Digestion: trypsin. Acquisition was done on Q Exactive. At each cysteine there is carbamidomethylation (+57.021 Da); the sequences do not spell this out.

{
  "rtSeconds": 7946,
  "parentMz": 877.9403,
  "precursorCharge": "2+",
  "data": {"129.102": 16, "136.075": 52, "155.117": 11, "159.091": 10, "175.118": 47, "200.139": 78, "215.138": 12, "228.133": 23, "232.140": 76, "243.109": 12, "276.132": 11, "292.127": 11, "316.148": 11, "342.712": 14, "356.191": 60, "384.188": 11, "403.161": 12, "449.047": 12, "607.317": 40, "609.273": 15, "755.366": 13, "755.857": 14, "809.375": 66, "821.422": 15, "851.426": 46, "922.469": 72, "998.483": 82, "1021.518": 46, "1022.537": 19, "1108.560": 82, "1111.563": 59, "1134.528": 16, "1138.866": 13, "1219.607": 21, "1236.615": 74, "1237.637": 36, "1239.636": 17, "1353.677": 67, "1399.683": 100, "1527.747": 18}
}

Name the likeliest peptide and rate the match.
NIQYQSVISDIFDGR, probability 0.99

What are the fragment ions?
| m/z | ion |
|---|---|
| 136.075 | Y immonium |
| 175.118 | y1 |
| 200.139 | a2 |
| 228.133 | b2 |
| 232.140 | y2 |
| 292.127 | internal-QY |
| 316.148 | internal-ISD |
| 356.191 | b3 |
| 607.317 | y5 |
| 755.366 | y13-H2O++ |
| 755.857 | y13-NH3++ |
| 809.375 | y7 |
| 1021.518 | y9 |
| 1108.560 | y10 |
| 1236.615 | y11 |
| 1399.683 | y12 |
| 1527.747 | y13 |